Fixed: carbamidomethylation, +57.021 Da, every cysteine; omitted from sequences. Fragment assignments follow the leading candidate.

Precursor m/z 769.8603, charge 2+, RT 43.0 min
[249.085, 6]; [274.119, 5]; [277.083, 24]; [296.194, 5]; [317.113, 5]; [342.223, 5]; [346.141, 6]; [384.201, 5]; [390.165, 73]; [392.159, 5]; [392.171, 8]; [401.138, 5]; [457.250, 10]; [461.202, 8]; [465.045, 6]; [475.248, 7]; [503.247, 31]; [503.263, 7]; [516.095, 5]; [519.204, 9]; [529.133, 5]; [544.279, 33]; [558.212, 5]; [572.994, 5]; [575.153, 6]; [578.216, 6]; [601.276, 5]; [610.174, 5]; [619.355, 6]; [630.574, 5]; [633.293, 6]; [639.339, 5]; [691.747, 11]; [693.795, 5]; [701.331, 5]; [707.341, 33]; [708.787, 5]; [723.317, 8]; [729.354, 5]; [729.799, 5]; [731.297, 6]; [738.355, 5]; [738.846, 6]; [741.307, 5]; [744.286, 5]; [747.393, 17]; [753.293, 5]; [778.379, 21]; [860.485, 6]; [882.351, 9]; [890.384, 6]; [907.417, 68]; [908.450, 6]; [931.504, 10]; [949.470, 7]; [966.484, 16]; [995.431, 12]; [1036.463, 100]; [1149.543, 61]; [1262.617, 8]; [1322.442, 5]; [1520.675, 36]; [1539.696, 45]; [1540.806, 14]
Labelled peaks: 457.250 = y_4 | 544.279 = y_5 +S | 707.341 = y_6 +Y | 778.379 = y_7 +A | 907.417 = y_8 +E | 1036.463 = y_9 +E | 1149.543 = y_10 +I | 1262.617 = y_11 +L | 277.083 = b_2 +M(+15.99)E | 390.165 = b_3 +L | 503.247 = b_4 +I | 995.431 = b_8 | 890.384 = y_8-17 | 249.085 = a_2
Sequence: M(+15.99)ELIEEAYSNPAR [firm]
Chemical formula: C65H103N17O24S | Theoretical neutral mass: 1537.7083 Da | Intensity explained: 55% | Cleavages seen: 8 of 12 | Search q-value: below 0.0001 | Taxon: Bos taurus | Order not fixed by the main ion series: M1-E2, N10-R13

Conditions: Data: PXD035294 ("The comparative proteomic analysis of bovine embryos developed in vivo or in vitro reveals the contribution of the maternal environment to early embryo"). Organism: Bos taurus. Sample conditions: material: pool of 4 embryos; time: 4-6 cell stage. The digestion used trypsin. Instrument | timsTOF.